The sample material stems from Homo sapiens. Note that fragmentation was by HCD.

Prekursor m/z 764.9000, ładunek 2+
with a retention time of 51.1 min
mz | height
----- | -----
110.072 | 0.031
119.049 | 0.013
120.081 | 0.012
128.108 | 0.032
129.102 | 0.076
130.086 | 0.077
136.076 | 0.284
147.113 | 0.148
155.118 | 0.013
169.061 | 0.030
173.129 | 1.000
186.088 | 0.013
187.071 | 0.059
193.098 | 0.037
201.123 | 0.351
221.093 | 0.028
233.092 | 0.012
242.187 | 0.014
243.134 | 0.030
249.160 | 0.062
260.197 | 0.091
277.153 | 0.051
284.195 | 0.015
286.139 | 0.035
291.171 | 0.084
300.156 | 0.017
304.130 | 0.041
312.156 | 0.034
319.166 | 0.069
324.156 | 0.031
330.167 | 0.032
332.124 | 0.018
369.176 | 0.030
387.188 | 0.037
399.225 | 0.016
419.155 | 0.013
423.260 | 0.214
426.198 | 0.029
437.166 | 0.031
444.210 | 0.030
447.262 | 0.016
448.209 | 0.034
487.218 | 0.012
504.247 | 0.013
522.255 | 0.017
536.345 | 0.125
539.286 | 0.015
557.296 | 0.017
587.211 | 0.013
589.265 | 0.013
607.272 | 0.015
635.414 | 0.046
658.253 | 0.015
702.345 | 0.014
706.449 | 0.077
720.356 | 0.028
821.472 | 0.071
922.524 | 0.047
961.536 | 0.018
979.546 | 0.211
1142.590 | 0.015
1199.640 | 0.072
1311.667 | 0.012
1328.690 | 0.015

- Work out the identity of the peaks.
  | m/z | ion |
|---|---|
| 147.11 | y1 +K |
| 260.20 | y2 +I |
| 423.26 | y3 +Y |
| 536.35 | y4 +I |
| 635.41 | y5 +V |
| 706.45 | y6 +A |
| 821.47 | y7 +D |
| 922.52 | y8 +T |
| 979.55 | y9 +G |
| 1199.64 | y11 +GY |
| 201.12 | b2 +SL |
| 330.17 | b3 +E |
| 387.19 | b4 +G |
| 607.27 | b6 +YG |
| 129.10 | y1-H2O |
| 130.09 | y1-NH3 |
| 242.19 | y2-H2O |
| 961.54 | y9-H2O |
| 312.16 | b3-H2O |
| 369.18 | b4-H2O |
| 589.27 | b6-H2O |
| 173.13 | a2 |
| 169.06 | internal-EG-H2O |
| 187.07 | internal-EG |
| 193.10 | internal-GY-CO |
| 221.09 | internal-GY |
| 243.13 | internal-LE |
| 249.16 | internal-IY-CO |
| 277.15 | internal-IY |
| 284.20 | internal-AVI |
| 286.14 | internal-DAV |
| 300.16 | internal-LEG |
| 399.23 | internal-DAVI |
| 437.17 | internal-YGTD |
| 447.26 | internal-AVIY |
| 136.08 | Imm-Y |

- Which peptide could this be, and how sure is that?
  SLEGYGTDAVIYIK 99%

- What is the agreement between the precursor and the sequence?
  Calculated m/z 764.8983 implies an error of +2.2 ppm.